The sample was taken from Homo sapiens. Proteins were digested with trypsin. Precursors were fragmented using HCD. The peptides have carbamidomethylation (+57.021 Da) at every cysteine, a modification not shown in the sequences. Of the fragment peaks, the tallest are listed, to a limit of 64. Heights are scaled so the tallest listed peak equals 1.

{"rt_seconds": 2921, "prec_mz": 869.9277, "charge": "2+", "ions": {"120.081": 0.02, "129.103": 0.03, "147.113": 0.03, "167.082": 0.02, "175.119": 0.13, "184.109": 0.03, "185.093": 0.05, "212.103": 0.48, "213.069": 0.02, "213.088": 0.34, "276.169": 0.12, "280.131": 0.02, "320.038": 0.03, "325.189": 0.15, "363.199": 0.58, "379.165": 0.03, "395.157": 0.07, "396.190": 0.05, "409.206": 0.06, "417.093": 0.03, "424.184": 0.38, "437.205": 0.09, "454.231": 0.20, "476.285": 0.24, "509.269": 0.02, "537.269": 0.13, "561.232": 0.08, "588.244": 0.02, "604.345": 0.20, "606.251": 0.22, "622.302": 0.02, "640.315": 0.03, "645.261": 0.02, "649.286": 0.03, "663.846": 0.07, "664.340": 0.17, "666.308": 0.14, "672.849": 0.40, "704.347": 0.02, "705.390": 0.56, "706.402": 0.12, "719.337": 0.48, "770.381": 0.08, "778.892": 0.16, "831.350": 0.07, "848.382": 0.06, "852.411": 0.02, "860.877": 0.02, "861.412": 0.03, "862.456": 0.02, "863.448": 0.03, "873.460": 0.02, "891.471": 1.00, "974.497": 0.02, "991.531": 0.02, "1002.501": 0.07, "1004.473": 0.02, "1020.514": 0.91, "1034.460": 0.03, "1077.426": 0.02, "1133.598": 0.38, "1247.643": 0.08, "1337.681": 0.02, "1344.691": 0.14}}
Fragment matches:
y1: 175.119
internal PN-28: 184.109
internal PD-28: 185.093
internal PN: 212.103
internal PD: 213.088
y2: 276.169
b3: 280.131
internal PNL: 325.189
y3: 363.199
b4: 395.157
internal PDPN: 424.184
internal PNLE: 454.231
y4: 476.285
internal PDPNL: 537.269
b6-18: 588.244
y5: 604.345
b6: 606.251
internal PNLEW: 640.315
y11-18^2: 663.846
y11-17^2: 664.340
internal PDPNLE: 666.308
y11^2: 672.849
y6: 705.390
b7: 719.337
y13-17^2: 770.381
y13^2: 778.892
b8-17: 831.350
b8: 848.382
prec-17^2: 861.412
y7-18: 873.460
y7: 891.471
y8-18: 1002.501
y8: 1020.514
b9: 1034.460
y9: 1133.598
y10: 1247.643
y11: 1344.691
Best candidate: [Gln->pyro-Glu]-QAPDPNLEWTQISTR [0.99]
Modifications: cyclisation to pyroglutamate on the N-terminus
Bonds covered: 13 of 14
Source protein: Mediator of RNA polymerase II transcription subunit 12-like protein (MED12L, Q86YW9)
Location: 179-193
Observed mass: 1737.841 Da
Order not shown by the fragments: Q1-A2